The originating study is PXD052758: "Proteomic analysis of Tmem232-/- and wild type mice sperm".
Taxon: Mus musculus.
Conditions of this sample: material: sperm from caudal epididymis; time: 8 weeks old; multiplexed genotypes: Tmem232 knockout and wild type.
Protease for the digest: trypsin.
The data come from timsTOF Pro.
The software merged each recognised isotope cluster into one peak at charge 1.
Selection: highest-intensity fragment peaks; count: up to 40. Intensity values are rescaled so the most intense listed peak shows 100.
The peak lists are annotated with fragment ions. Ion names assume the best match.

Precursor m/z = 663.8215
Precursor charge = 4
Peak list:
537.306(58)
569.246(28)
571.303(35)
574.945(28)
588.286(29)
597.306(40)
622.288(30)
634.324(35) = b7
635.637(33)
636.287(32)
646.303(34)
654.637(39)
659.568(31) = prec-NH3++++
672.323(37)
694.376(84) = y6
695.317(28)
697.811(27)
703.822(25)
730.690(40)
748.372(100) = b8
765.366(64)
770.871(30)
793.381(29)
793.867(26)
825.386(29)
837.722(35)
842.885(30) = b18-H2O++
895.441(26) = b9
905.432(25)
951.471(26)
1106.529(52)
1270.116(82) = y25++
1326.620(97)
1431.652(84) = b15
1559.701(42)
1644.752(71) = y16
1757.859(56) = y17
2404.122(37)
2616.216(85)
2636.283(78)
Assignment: LHGGTPANFLDVGGGATVQQVTEAFK with a calcium ion in place of two protons (+37.947 Da) (unlocalised)
Assignment confidence: 0.40